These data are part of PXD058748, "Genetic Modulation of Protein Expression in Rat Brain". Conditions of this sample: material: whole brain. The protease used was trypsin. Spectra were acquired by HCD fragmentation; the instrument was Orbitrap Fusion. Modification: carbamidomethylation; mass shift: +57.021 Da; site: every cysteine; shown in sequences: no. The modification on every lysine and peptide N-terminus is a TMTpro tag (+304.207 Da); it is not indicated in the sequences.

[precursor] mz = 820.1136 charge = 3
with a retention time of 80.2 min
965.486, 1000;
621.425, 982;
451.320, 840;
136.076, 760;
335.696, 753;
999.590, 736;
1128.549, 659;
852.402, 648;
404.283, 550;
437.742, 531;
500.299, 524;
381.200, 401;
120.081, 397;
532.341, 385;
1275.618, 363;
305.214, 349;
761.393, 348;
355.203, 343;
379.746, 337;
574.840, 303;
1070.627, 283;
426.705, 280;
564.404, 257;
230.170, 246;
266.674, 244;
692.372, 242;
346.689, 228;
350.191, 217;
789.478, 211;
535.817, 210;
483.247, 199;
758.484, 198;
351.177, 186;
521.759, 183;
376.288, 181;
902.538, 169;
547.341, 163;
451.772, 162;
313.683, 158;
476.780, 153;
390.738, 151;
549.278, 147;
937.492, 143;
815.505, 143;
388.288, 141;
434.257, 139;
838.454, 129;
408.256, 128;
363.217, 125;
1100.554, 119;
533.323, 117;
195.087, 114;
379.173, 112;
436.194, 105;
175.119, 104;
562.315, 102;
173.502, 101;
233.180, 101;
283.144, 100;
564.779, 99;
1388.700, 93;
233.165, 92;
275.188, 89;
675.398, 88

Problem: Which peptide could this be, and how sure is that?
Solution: VQCCLYFIAPSGHGLK - almost certain

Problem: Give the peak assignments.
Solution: 120.081 = imm F, 136.076 = imm Y, 195.087 = internal GH, 305.214 = intact tag, 376.288 = a(1), 379.173 = internal PSGH, 379.746 = y(4)++, 404.283 = b(1), 408.256 = y(5)++, 436.194 = internal PSGHG, 451.320 = y(1), 451.772 = y(6)++, 500.299 = y(7)++, 532.341 = b(2), 535.817 = y(8)++, 549.278 = internal PSGHGL, 564.404 = y(2), 621.425 = y(3), 692.372 = b(3), 758.484 = y(4), 815.505 = y(5), 852.402 = b(4), 902.538 = y(6), 937.492 = a(5), 965.486 = b(5), 999.590 = y(7), 1070.627 = y(8), 1100.554 = a(6), 1128.549 = b(6), 1275.618 = b(7), 1388.700 = b(8)

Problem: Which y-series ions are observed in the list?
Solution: y1, y2, y3, y4, y5, y6, y7 and y8.

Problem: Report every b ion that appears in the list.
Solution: b1, b2, b3, b4, b5, b6, b7 and b8.

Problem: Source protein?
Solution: Septin-7 (Septin7, Q9WVC0), residues 157 to 172 (shared; other genes: 4).